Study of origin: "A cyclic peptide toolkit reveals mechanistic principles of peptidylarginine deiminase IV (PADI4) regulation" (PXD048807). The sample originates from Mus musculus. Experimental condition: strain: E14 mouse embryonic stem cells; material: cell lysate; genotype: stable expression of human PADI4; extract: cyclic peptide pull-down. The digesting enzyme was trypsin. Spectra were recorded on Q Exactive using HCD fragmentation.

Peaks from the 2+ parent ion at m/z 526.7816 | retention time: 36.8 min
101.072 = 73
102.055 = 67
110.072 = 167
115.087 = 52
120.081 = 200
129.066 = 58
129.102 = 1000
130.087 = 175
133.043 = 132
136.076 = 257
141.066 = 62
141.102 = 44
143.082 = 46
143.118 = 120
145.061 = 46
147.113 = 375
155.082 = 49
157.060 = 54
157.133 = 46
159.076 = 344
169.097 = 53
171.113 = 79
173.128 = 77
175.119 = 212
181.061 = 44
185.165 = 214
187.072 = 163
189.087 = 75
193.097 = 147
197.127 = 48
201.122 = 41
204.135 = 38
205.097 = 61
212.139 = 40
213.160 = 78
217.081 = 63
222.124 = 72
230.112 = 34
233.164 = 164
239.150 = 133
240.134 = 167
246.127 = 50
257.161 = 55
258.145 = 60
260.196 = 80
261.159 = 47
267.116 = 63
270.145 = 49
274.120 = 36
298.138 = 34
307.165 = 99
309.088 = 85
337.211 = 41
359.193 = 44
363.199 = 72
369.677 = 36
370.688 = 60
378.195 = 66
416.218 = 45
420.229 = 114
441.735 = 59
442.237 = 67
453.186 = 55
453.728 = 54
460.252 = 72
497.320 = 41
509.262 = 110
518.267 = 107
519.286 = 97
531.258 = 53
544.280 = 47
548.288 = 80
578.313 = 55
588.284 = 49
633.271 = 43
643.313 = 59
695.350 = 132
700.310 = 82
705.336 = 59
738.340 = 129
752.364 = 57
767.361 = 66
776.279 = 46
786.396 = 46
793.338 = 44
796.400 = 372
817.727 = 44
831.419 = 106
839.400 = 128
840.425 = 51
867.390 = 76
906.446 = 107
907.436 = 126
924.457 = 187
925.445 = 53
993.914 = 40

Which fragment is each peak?
* 147.11 = y1
* 260.20 = y2
* 420.23 = y3
* 548.29 = y4
* 695.35 = y5
* 796.40 = y6
* 924.46 = y7
* 257.16 = b2
* 906.45 = b7
* 453.73 = b7^2
* 129.10 = y1-H2O
* 130.09 = y1-NH3
* 531.26 = y4-NH3
* 907.44 = y7-NH3
* 239.15 = b2-H2O
* 240.13 = b2-NH3
* 518.27 = precursor-NH3^2
* 101.07 = immonium Q
* 120.08 = immonium F
* 133.04 = immonium C(cam)

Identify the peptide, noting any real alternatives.
#1 KQTFQC(cam)LK	99%

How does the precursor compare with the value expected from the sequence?
Error in ppm: +0.2 (calculated m/z 526.7815).

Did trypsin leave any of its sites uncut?
Missed after K1; count 1.

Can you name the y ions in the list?
y1, y2, y3, y4, y5, y6 and y7.